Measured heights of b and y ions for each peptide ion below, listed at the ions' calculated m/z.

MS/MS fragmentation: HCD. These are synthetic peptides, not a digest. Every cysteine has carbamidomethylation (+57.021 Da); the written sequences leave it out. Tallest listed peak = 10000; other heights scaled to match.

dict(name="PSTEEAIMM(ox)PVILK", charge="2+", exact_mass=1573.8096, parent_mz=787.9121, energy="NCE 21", mz=np.array([147.113,185.092,260.197,286.140,373.281,415.182,544.225,569.402,615.262,695.870,716.438,728.346,739.386,847.478,859.387,960.562,1006.422,1031.599,1160.642,1202.543,1289.684,1315.627,1390.732,1428.711]), int=np.array([1510,1090,5435,590,2129,2610,3948,5581,5898,1051,4202,6372,271,10000,2634,5820,3860,4722,3394,1815,1136,2803,1017,1088]), annotation=["y1","b2","y2","b3","y3","b4","b5","y5","b6","y12^2","y6","b7","y13^2","y7","b8","y8","b9","y9","y10","b11","y11","b12","y12","b13"])

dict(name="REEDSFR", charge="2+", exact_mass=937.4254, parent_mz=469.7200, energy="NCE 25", mz=np.array([175.119,409.219,530.221,617.253,653.289,764.321,782.332]), int=np.array([6035,10000,9971,1753,1234,3459,1008]), annotation=["y1","y3","b4","b5","y5","b6","y6"])

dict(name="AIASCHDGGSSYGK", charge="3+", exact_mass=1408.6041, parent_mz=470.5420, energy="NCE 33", mz=np.array([147.113,185.128,204.134,367.198,454.199,534.214,577.730,613.249,655.305,770.332,907.390]), int=np.array([1931,3159,3867,1082,3711,2876,4119,10000,2290,3230,2324]), annotation=["y1","b2","y2","y3","y9^2","y10^2","y11^2","y12^2","y7","y8","y9"])

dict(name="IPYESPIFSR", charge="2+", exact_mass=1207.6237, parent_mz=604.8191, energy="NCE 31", mz=np.array([175.119,211.144,262.151,310.182,353.698,374.207,409.219,499.751,503.250,522.303,548.277,590.282,619.356,687.335,706.388,835.431,998.494,1095.547]), int=np.array([200,992,156,110,116,238,308,133,266,127,10000,179,2598,42,3547,4897,5308,1855]), annotation=["y1","b2","y2","y5^2","y6^2","b3","y3","y8^2","b4","y4","y9^2","b5","y5","b6","y6","y7","y8","y9"])

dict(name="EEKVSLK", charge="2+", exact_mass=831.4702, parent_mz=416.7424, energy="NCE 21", mz=np.array([147.113,259.092,260.197,287.700,347.229,352.221,446.297,574.392,686.372]), int=np.array([10000,1620,974,2749,6143,4116,4287,5068,2532]), annotation=["y1","b2","y2","y5^2","y3","y6^2","y4","y5","b6"])

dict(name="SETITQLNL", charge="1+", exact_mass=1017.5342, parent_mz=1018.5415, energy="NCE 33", mz=np.array([132.102,217.082,246.145,318.130,359.229,431.214,487.287,532.261,588.335,660.320,773.404]), int=np.array([108,4587,1241,10000,995,2563,201,2539,320,1204,1346]), annotation=["y1","b2","y2","b3","y3","b4","y4","b5","y5","b6","b7"])

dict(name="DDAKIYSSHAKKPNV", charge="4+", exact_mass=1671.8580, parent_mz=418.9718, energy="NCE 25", mz=np.array([118.086,231.061,302.098,323.182,328.708,329.182,353.674,377.537,397.238,415.231,430.193,440.754,457.277,457.930,481.253,481.609,484.270,519.267,519.951,543.277,565.801,585.372,622.343,656.409,686.391]), int=np.array([350,1561,119,161,109,171,67,869,483,846,366,755,107,984,114,10000,7202,244,4924,702,4783,221,2969,218,103]), annotation=["y1","b2","b3","y9^3","y6^2","y3","b6^2","y10^3","y7^2","y11^3","b4","y8^2","y4","y12^3","b13^3","y13^3","y9^2","b14^3","y14^3","b5","y10^2","y5","y11^2","y6","y12^2"])

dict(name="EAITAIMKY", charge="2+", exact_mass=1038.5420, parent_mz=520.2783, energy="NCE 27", mz=np.array([182.081,201.087,310.176,314.171,363.696,415.219,420.238,441.217,486.256,554.301,599.340,625.338,726.385,839.470,910.507]), int=np.array([10000,5010,5605,944,520,405,250,3977,630,3196,384,3599,4221,619,60]), annotation=["y1","b2","y2","b3","y6^2","b4","y7^2","y3","b5","y4","b6","y5","y6","y7","y8"])

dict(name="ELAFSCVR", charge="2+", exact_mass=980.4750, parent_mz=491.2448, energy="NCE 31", mz=np.array([175.119,243.134,261.129,274.187,314.171,334.663,370.181,434.218,521.250,668.318,739.356,852.440]), int=np.array([1154,1671,112,505,412,774,32,1925,10000,6313,8433,206]), annotation=["y1","b2","y4^2","y2","b3","y5^2","y6^2","y3","y4","y5","y6","y7"])

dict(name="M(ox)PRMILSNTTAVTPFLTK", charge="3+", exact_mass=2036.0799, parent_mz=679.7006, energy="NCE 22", mz=np.array([147.113,248.160,303.186,323.164,353.710,361.245,379.706,403.245,423.222,438.763,480.244,489.287,530.768,539.811,581.291,605.366,616.810,640.348,645.321,666.344,706.413,716.868,758.405,805.482,845.437,876.519,895.471,945.994,959.480,977.567,1060.528,1078.614,1161.575,1192.657,1232.613,1279.689]), int=np.array([536,695,279,272,170,356,806,144,495,189,1365,1029,4961,445,3057,4404,3523,341,883,2520,7397,1232,1897,9634,1548,10000,326,148,1520,5801,1144,1002,270,357,327,474]), annotation=["y1","y2","y5^2","b5^2","y6^2","y3","b6^2","y7^2","b7^2","y8^2","b8^2","y9^2","b9^2","y10^2","b10^2","y5","b11^2","y12^2","b5","b12^2","y6","b13^2","b6","y7","b7","y8","b16^2","b17^2","b8","y9","b9","y10","b10","y11","b11","y12"])

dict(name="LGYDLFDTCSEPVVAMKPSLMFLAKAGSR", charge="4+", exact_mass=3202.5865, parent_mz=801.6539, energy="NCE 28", mz=np.array([171.113,175.119,319.172,334.176,351.716,390.210,425.251,449.203,518.305,562.287,569.653,589.342,635.027,639.355,702.426,703.403,707.052,709.356,760.395,768.923,794.078,804.442,824.383,832.420,853.976,881.443,903.510,925.430,952.036,957.480,962.481,980.535,981.488,1016.558,1060.074,1140.089,1190.613,1248.126,1277.703]), int=np.array([1125,905,526,612,503,1246,448,3813,1307,1226,373,1521,2191,2307,771,1528,692,676,1444,1564,1042,3367,375,1548,2020,1425,980,739,10000,451,467,787,734,1490,3079,1571,840,1057,3816]), annotation=["b2","y1","y3","b3","y7^2","y4","y8^2","b4","y5","b5","y16^3","y6","y18^3","y12^2","y7","y13^2","y20^3","b6","y21^3","y14^2","y22^3","y15^2","b7","y23^3","y16^2","y24^3","y17^2","b8","y18^2","y26^3","b26^3","y9","b27^3","y19^2","y20^2","y21^2","y22^2","y23^2","y12"])

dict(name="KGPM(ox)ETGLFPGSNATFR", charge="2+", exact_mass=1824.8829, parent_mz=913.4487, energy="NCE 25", mz=np.array([175.119,322.187,423.235,494.272,559.254,608.315,660.302,695.347,717.324,752.369,820.891,830.408,849.401,849.421,977.476,996.490,1109.574,1166.595,1267.643,1396.686,1403.662,1543.721,1651.778,1697.795]), int=np.array([688,174,138,168,743,150,341,170,147,252,2651,919,10000,10000,2847,2517,564,1838,1437,599,206,141,270,197]), annotation=["y1","y2","y3","y4","b5","y5","b6","y6","b7","y7","y15^2","b8","y16^2","y8","b9","y9","y10","y11","y12","y13","b14","y14","b16","y16"])